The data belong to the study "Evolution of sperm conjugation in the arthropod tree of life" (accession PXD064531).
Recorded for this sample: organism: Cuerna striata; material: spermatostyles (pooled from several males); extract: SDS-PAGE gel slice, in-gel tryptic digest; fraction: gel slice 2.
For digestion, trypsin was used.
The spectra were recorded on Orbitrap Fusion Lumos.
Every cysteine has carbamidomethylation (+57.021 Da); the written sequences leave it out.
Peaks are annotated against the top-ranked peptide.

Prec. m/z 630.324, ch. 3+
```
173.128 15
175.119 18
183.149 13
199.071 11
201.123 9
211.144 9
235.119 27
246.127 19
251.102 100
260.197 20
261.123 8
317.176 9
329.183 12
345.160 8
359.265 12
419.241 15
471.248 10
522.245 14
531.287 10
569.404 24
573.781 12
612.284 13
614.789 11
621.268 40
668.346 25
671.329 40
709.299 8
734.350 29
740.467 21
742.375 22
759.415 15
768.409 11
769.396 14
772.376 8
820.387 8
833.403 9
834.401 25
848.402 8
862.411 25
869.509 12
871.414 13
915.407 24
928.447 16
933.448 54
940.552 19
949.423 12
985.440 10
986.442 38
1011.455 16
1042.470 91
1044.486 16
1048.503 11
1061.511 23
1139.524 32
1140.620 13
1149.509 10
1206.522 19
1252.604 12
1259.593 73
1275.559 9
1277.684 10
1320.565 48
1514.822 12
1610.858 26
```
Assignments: 260.197 y2, 359.265 y3, 569.404 y5, 740.467 y7, 869.509 y8, 940.552 y9, 1140.620 y11, 1277.684 y12, 1610.858 y15, 612.284 b5, 820.387 b7, 949.423 b8, 1149.509 b10, 1206.522 b11, 1320.565 b12, 709.299 b13^2+, 251.102 a2, 471.248 PHVH internal, 671.329 PHVHAE internal
Candidate: DYPHVHAEAEGNPIVLK
Match probability: 0.99
Modified residues: none; Molecular formula: C85H129N23O26; Theoretical neutral mass: 1887.9479 Da; Matched intensity: 32%; Bond coverage: 12 of 16; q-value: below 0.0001; Observed mass: 1887.950 Da; Order not fixed by the main ion series: D1-Y2, P3-V5, L16-K17